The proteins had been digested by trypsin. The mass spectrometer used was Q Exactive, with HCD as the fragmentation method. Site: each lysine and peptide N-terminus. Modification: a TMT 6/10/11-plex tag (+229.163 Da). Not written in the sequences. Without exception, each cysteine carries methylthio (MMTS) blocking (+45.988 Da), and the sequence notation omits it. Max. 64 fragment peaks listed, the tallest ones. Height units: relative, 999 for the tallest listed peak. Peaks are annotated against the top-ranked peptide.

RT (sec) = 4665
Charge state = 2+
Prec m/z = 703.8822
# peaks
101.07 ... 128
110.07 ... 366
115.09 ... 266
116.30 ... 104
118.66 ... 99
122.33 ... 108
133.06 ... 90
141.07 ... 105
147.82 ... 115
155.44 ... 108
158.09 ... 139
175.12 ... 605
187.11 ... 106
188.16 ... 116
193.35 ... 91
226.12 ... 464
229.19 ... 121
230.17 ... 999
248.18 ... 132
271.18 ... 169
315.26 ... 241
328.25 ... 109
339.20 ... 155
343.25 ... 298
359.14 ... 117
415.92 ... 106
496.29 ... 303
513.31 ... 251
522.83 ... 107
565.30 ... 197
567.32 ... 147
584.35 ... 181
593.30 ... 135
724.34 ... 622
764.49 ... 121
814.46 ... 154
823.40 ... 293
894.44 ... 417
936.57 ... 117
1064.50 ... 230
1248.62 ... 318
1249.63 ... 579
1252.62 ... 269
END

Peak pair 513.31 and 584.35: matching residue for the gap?
The gap comes to 71.04. The residue that fits is alanine (A), residue mass 71.04.

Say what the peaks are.
175.12,y1 +R
513.31,y4 +PQL
584.35,y5 +A
814.46,y7 +MV
1064.50,y9 +CT
343.25,b1 +L
593.30,b3 +CT
724.34,b4 +M
823.40,b5 +V
894.44,b6 +A
158.09,y1-NH3
271.18,y2-NH3
496.29,y4-NH3
567.32,y5-NH3
315.26,a1
565.30,a3
226.12,int(PQ)
339.20,int(PQL)
101.07,immonium Q
230.17,intact tag

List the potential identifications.
LCTMVAPQLR [99%]

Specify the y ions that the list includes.
y1, y4, y5, y7 and y9.

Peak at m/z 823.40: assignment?
The peak at m/z 823.40 is the ion b5, which here means the first 5 residues (LCTMV), charge 1+.